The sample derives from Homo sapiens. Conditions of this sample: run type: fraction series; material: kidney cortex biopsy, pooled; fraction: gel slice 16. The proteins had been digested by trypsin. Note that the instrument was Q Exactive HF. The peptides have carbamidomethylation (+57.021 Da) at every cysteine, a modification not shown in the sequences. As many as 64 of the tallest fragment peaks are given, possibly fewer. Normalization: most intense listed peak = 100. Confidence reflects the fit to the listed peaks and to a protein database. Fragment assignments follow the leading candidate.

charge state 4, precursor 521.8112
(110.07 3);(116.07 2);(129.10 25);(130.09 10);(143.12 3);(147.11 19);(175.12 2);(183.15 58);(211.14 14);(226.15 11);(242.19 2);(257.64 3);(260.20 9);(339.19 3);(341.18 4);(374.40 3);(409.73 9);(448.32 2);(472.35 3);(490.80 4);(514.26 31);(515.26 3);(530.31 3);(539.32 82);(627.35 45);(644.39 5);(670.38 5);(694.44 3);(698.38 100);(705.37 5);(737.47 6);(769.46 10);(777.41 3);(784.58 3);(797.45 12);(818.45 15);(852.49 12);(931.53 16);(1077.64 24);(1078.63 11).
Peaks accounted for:
110.07: imm. H
129.10: y1-18
130.09: y1-17
147.11: y1
183.15: internal PI-28
211.14: internal PI
226.15: internal PK
242.19: y2-18
257.64: b4^2+
260.20: y2
341.18: b6-17^2+
472.35: y4
490.80: y8^2+
514.26: b4
530.31: y9-18^2+
539.32: y9^2+
627.35: b5
644.39: y11^2+
670.38: a6
698.38: b6
705.37: internal PKDHQV
737.47: y6
769.46: a7
797.45: b7
852.49: y7
1077.64: y9
Best match: [Acetyl]-LRSDIAVPIPKDHQVLIK (high, 85%)
Modifications: acetylation on the N-terminus
Calculated mass: 2083.2154 Da
Bonds covered: 11 of 17
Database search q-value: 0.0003
Protein match: Quinone oxidoreductase (CRYZ, Q08257)
Protein positions: 24-41
Residues the ladder does not order: L1-D4, P8-I9, H13-Q14, V15-L16